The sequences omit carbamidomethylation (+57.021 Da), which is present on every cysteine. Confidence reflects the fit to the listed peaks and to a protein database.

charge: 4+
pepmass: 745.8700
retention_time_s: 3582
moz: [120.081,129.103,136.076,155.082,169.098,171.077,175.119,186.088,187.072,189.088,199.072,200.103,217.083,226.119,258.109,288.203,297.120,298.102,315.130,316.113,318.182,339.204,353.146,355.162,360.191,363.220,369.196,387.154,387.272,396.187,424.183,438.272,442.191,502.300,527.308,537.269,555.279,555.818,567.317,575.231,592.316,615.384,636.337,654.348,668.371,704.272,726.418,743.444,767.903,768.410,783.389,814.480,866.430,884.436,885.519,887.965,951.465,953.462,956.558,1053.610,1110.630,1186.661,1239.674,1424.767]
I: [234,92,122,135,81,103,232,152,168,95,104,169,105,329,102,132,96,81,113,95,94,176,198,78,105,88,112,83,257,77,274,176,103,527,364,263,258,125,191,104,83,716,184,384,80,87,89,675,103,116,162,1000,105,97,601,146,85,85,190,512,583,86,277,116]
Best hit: ESPGALVETSAGEEAQGQEGPAAAQLDVLR (0.99)
PTMs: none
Calculated mass: 2979.4421 Da
Mass error: +2.9 ppm
Explained intensity: 87%
Backbone bonds with an ion: 18 of 29
Protein: Guanine nucleotide exchange factor for Rab-3A (RAB3IL1, Q8TBN0)
Order not fixed by the main ion series: E1-S2, P3-A5, S10-Q18
Ion assignments:
814.480  y7
615.384  y5
743.444  y6
885.519  y8
1110.630  y11
502.300  y4
1053.610  y10
654.348  b7
527.308  y10²⁺
226.119  PGA internal
1239.674  y12
424.183  b5-H2O
537.269  b6-H2O
555.279  b6
387.272  y3
175.119  y1
353.146  b4-H2O
567.317  PGALVE internal
956.558  y9
636.337  b7-H2O
339.204  PGAL internal
438.272  PGALV internal
200.103  AQ internal
187.072  GE internal
783.389  b8
186.088  QG internal
155.082  PG internal
288.203  y2
555.818  y11²⁺
768.410  y15-H2O²⁺ iso1
315.130  GQE internal
217.083  b2
866.430  b9-H2O
199.072  b2-H2O
442.191  b5
767.903  y15-H2O²⁺
258.109  QE internal
884.436  b9
297.120  GQE-H2O internal
189.088  a2
316.113  GEE internal
726.418  y6-NH3
363.220  y6-H2O²⁺
953.462  b10-H2O
387.154  AGEE internal
298.102  GEE-H2O internal
169.098  PA internal
355.162  EGPA internal

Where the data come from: Species: Homo sapiens. Proteins were subjected to digestion with trypsin. MS2 fragmentation method: HCD.